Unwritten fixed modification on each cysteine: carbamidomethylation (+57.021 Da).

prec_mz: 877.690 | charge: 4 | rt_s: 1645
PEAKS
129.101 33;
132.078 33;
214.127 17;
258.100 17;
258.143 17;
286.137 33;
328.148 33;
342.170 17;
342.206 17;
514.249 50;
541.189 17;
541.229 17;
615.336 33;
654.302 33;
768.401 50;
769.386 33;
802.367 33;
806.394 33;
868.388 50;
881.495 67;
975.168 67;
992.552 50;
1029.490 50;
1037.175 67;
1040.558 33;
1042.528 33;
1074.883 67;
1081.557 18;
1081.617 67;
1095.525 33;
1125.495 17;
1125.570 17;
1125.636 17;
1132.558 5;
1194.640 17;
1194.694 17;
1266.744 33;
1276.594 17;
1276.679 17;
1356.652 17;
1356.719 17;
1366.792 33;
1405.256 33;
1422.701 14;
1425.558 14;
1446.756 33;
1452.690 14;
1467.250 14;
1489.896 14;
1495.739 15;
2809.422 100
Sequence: IGDLDANPCCGTHLTSTSQITAISLLHQTNIR (prob. 0.90)
Bonds covered: 12 of 31
Measured neutral mass: 3506.731 Da
Stretches of unproven order: I1-D3, P8-C9, C10-L14, T15-I20, T21-A22, S24-L25, H27-R32
Fragment matches: y25 = 2809.42, y9 = 1081.62, y7 = 881.50, y26+++ = 975.17, y28+++ = 1037.18, y29+++ = 1074.88, b5 = 514.25, y6 = 768.40, y18++ = 992.55, b3 = 286.14, y19-NH3++ = 1040.56, y12 = 1366.79, a3 = 258.14, y10 = 1194.69, y23++ = 1276.68

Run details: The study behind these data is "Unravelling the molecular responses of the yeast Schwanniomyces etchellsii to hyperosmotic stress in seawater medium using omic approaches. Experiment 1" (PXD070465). Proteins were digested with trypsin. The instrument in this experiment was TripleTOF 6600+.